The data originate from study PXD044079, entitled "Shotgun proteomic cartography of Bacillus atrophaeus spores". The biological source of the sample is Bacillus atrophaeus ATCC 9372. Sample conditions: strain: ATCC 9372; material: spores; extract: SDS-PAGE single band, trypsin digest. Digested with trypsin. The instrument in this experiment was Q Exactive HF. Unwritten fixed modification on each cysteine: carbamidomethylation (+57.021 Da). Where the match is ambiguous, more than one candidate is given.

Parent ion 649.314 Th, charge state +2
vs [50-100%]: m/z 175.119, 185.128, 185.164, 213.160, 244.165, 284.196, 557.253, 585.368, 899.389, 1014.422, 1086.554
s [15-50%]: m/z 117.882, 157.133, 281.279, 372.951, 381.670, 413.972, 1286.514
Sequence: IAVDAM[Oxidation]GGDHAPK (90%)
Modifications: oxidation on M6 | Molecular formula: C54H88N16O19S | Monoisotopic mass: 1296.6132 Da | Share of listed intensity explained: 41% | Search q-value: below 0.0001 | Precursor neutral mass: 1296.613 Da | Order taken from the database: I1-A2, A5-A11, P12-K13
Identified fragments: 244.165 = y(2)+, 899.389 = y(9)+, 1014.422 = y(10)+, 557.253 = y(11)++, 185.128 = b(2)+, 284.196 = b(3)+, 157.133 = a(2)+